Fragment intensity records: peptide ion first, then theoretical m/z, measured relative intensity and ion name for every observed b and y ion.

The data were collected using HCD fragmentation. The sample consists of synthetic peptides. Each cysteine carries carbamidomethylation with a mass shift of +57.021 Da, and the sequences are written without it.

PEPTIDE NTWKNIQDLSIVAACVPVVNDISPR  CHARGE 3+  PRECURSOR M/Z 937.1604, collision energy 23
175.119  0.039 "y1"
272.172  0.064 "y2"
359.204  0.070 "y3"
402.177  0.036 "b3"
498.777  0.173 "y9^2"
600.804  0.102 "b10^2"
657.346  0.047 "b11^2"
699.364  0.032 "y13^2"
701.358  0.068 "y6"
706.880  0.260 "b12^2"
742.399  0.289 "b13^2"
757.399  0.040 "b6"
777.917  0.163 "b14^2"
800.426  0.096 "y7"
857.933  0.053 "b15^2"
885.458  0.044 "b7"
907.467  0.047 "b16^2"
996.547  1.000 "y9"
1095.616  0.146 "y10"
1113.569  0.038 "b9"
1200.601  0.054 "b10"
1255.646  0.188 "y11"
1313.685  0.072 "b11"
1326.683  0.133 "y12"
1397.721  0.085 "y13"
1412.753  0.042 "b12"
1483.790  0.031 "b13"
1554.828  0.029 "b14"
1813.927  0.027 "b16"

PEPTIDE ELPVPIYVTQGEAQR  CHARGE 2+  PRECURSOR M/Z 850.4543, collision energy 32
175.119  0.029 "y1"
243.134  0.167 "b2"
303.178  0.011 "y2"
340.187  0.156 "b3"
374.215  0.149 "y3"
395.196  0.005 "y7^2"
439.255  0.035 "b4"
503.257  0.017 "y4"
526.262  0.010 "y9^2"
536.308  0.006 "b5"
560.279  0.078 "y5"
631.330  0.297 "y11^2"
649.392  0.004 "b6"
680.865  0.010 "y12^2"
688.337  0.059 "y6"
729.391  0.019 "y13^2"
785.933  0.004 "y14^2"
789.385  0.224 "y7"
888.453  0.165 "y8"
1051.517  0.354 "y9"
1164.601  0.060 "y10"
1261.654  1.000 "y11"
1360.722  0.036 "y12"
1457.775  0.076 "y13"

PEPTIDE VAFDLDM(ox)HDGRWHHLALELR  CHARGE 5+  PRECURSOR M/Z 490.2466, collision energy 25
171.113  0.301 "b2"
175.119  0.049 "y1"
288.203  0.194 "y2"
301.187  0.083 "y5^2"
357.729  0.031 "y6^2"
417.246  0.162 "y3"
426.259  0.133 "y7^2"
433.208  0.018 "b4"
463.262  0.275 "y11^3"
501.604  0.024 "y12^3"
530.330  0.145 "y4"
547.290  0.050 "y13^3"
596.302  0.098 "y14^3"
601.367  0.295 "y5"
634.644  0.285 "y15^3"
672.339  0.580 "y16^3"
694.389  0.044 "y11^2"
710.681  1.000 "y17^3"
714.451  0.102 "y6"
759.704  0.096 "y18^3"

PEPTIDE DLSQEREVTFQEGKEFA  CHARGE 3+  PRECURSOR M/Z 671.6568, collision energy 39
229.118  1.000 "b2"
237.123  0.334 "y2"
316.150  0.144 "b3"
365.180  0.043 "b6^2"
366.166  0.056 "y3"
444.209  0.480 "b4"
494.261  0.175 "y4"
551.282  0.415 "y5"
603.293  0.051 "b10^2"
680.325  0.234 "y6"
729.353  0.522 "b6"
808.384  0.069 "y7"
858.395  0.584 "b7"
888.924  0.104 "b15^2"
949.468  0.117 "y16^2"
955.452  0.068 "y8"
957.464  0.399 "b8"
1058.511  0.360 "b9"

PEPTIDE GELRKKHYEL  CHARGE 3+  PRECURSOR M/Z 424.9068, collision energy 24
132.102  0.217 "y1"
187.071  0.050 "b2"
261.145  0.010 "y2"
356.727  0.056 "b6^2"
424.208  0.024 "y3"
456.257  0.008 "b4"
487.283  0.036 "y7^2"
506.788  0.169 "b8^2"
543.825  0.239 "y8^2"
561.267  0.034 "y4"
571.309  1.000 "b9^2"
584.352  0.013 "b5"
608.346  0.018 "y9^2"
712.446  0.018 "b6"
849.505  0.007 "b7"

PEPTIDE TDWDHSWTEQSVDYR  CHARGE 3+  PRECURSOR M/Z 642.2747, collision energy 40
175.119  0.255 "y1"
217.082  0.072 "b2"
338.182  1.000 "y2"
403.161  0.011 "b3"
453.209  0.121 "y3"
518.188  0.013 "b4"
552.278  0.051 "y4"
639.310  0.185 "y5"
655.247  0.051 "b5"
742.279  0.071 "b6"
767.368  0.098 "y6"
896.411  0.045 "y7"
928.358  0.016 "b7"
997.458  0.026 "y8"
1183.538  0.018 "y9"
1270.570  0.015 "y10"

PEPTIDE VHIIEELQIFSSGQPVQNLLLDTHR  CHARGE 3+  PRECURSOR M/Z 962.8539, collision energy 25
175.119  0.096 "y1"
237.135  1.000 "b2"
312.178  0.059 "y2"
350.219  0.720 "b3"
413.226  0.172 "y3"
417.740  0.020 "b7^2"
463.303  0.174 "b4"
481.769  0.043 "b8^2"
491.277  0.031 "y8^2"
528.253  0.209 "y4"
538.311  0.078 "b9^2"
555.307  0.072 "y9^2"
592.345  0.122 "b5"
611.845  0.048 "b10^2"
641.337  0.206 "y5"
653.367  0.764 "y11^2"
655.361  0.049 "b11^2"
698.877  0.011 "b12^2"
717.397  0.055 "y12^2"
721.388  0.153 "b6"
727.388  0.026 "b13^2"
745.907  0.086 "y13^2"
754.421  0.170 "y6"
789.423  0.079 "y14^2"
791.417  0.068 "b14^2"
832.939  0.089 "y15^2"
834.472  0.163 "b7"
839.944  0.021 "b15^2"
867.505  0.064 "y7"
906.474  0.168 "y16^2"
953.507  0.025 "b17^2"
962.531  0.352 "b8"
981.548  0.132 "y8"
1010.529  0.032 "b18^2"
1027.045  0.080 "y18^2"
1067.071  0.043 "b19^2"
1075.615  0.271 "b9"
1083.587  0.064 "y19^2"
1109.606  0.137 "y9"
1123.613  0.013 "b20^2"
1148.108  0.063 "y20^2"
1208.675  0.032 "y10"
1212.630  0.162 "y21^2"
1222.683  0.118 "b10"
1269.172  0.311 "y22^2"
1305.727  0.428 "y11"
1309.715  0.039 "b11"
1325.714  0.411 "y23^2"
1396.747  0.014 "b12"
1433.786  0.022 "y12"
1490.807  0.040 "y13"
1577.839  0.018 "y14"
1581.827  0.108 "b14"
1664.871  0.030 "y15"
1811.940  0.017 "y16"

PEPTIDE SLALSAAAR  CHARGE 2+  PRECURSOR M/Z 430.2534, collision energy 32
175.119  0.118 "y1"
201.123  0.615 "b2"
238.135  0.003 "y5^2"
246.156  0.021 "y2"
272.160  0.296 "b3"
294.677  0.005 "y6^2"
317.193  0.055 "y3"
385.245  0.007 "b4"
388.230  0.139 "y4"
475.262  0.706 "y5"
588.346  0.452 "y6"
659.383  1.000 "y7"
772.468  0.006 "y8"

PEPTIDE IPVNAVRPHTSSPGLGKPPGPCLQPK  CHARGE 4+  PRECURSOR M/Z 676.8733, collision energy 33
147.113  0.027 "y1"
211.144  0.121 "b2"
244.166  0.278 "y2"
310.213  0.026 "b3"
371.699  0.011 "y6^2"
372.224  0.007 "y3"
375.735  0.005 "b7^2"
400.210  0.010 "y7^2"
424.255  0.018 "b4"
424.261  0.018 "b8^2"
448.737  0.149 "y8^2"
450.252  0.003 "y13^3"
482.603  0.029 "y14^3"
485.308  0.007 "y4"
492.791  0.009 "b9^2"
495.293  0.015 "b5"
497.263  1.000 "y9^2"
511.613  0.005 "y15^3"
528.627  0.003 "b16^3"
543.314  0.007 "b10^2"
561.310  0.015 "y10^2"
574.307  0.031 "y17^3"
586.830  0.013 "b11^2"
589.821  0.012 "y11^2"
603.676  0.027 "b18^3"
630.346  0.045 "b12^2"
646.363  0.013 "y12^2"
652.344  0.007 "y19^3"
655.034  0.004 "b20^3"
674.874  0.011 "y13^2"
704.377  0.009 "y20^3"
707.383  0.143 "b14^2"
723.400  0.060 "y14^2"
737.400  0.029 "y21^3"
740.728  0.013 "b22^3"
742.392  0.045 "y6"
761.079  0.023 "y22^3"
763.926  0.048 "b15^2"
766.916  0.014 "y15^2"
778.423  0.011 "b23^3"
792.436  0.050 "b16^2"
799.094  0.115 "y23^3"
799.413  0.198 "y7"
810.432  0.013 "y16^2"
821.109  0.008 "b24^3"
832.116  0.064 "y24^3"
856.484  0.045 "b17^2"
860.956  0.007 "y17^2"
864.467  0.032 "y25^3"
896.466  0.183 "y8"
984.574  0.010 "b9"
993.519  0.328 "y9"
1110.589  0.006 "b22^2"
1178.635  0.013 "y11"
1259.686  0.020 "b12"
1413.760  0.007 "b14"

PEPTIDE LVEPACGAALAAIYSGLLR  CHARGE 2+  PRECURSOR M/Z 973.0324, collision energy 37
175.119  0.325 "y1"
213.160  0.480 "b2"
288.203  0.094 "y2"
342.202  0.103 "b3"
458.309  0.116 "y4"
545.341  0.166 "y5"
708.404  0.413 "y6"
821.488  0.285 "y7"
892.525  0.624 "y8"
963.562  1.000 "y9"
1076.646  0.666 "y10"
1147.683  0.619 "y11"
1218.720  0.251 "y12"
1275.742  0.600 "y13"
1435.773  0.456 "y14"
1506.810  0.215 "y15"
1603.862  0.424 "y16"
1732.905  0.062 "y17"